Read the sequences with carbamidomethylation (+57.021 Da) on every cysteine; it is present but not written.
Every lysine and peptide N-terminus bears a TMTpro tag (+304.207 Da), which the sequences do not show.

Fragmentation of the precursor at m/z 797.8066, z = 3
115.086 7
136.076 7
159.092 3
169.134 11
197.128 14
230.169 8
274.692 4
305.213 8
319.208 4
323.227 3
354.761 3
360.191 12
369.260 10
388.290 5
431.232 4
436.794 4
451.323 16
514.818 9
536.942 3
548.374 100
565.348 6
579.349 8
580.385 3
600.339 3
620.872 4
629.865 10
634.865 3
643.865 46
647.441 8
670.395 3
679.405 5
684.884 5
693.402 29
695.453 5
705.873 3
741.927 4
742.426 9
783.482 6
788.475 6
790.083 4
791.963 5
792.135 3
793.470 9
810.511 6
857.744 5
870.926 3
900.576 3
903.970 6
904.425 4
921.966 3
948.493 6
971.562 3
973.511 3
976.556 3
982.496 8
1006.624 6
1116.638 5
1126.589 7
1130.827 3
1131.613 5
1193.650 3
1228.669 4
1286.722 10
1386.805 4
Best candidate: KYQEEVPVYVPK - 0.99
Mods: only the fixed ones
Theoretical neutral mass: 2390.4031 Da
Precursor mass error: -2.2 ppm
Cleavages seen: 11 of 11
Taxon: Homo sapiens
Observed mass: 2390.398 Da
Order taken from the database: none
Fragment assignments:
115.086 7 unassigned
136.076 7 imm Y
159.092 3 unassigned
169.134 11 VP-CO internal
197.128 14 VP internal
230.169 8 unassigned
274.692 4 y2^2+
305.213 8 tag ion
319.208 4 unassigned
323.227 3 unassigned
354.761 3 unassigned
360.191 12 PVY internal
369.260 10 b1^2+
388.290 5 unassigned
431.232 4 unassigned
436.794 4 unassigned
451.323 16 y1
514.818 9 b3^2+
536.942 3 unassigned
548.374 100 y2
565.348 6 unassigned
579.349 8 b4^2+
580.385 3 unassigned
600.339 3 unassigned
620.872 4 unassigned
629.865 10 unassigned
634.865 3 b5-H2O^2+
643.865 46 b5^2+
647.441 8 y3
670.395 3 unassigned
679.405 5 unassigned
684.884 5 b6-NH3^2+
693.402 29 b6^2+
695.453 5 unassigned
705.873 3 unassigned
741.927 4 b7^2+
742.426 9 unassigned
783.482 6 unassigned
788.475 6 unassigned
790.083 4 unassigned
791.963 5 unassigned
792.135 3 p-NH3^3+
793.470 9 y4-NH3
810.511 6 y4
857.744 5 unassigned
870.926 3 unassigned
900.576 3 b2
903.970 6 unassigned
904.425 4 unassigned
921.966 3 unassigned
948.493 6 unassigned
971.562 3 unassigned
973.511 3 unassigned
976.556 3 unassigned
982.496 8 unassigned
1006.624 6 y6
1116.638 5 unassigned
1126.589 7 unassigned
1130.827 3 unassigned
1131.613 5 unassigned
1193.650 3 unassigned
1228.669 4 unassigned
1286.722 10 b5
1386.805 4 unassigned

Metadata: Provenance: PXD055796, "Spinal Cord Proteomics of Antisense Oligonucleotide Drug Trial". Source organism: Homo sapiens. Conditions of this sample: run type: fraction series; material: spinal cord tissue; extract: high-pH reversed-phase peptide fraction; fraction: 06. Protease for the digest: trypsin. Fragmentation: HCD; instrument: Orbitrap Astral.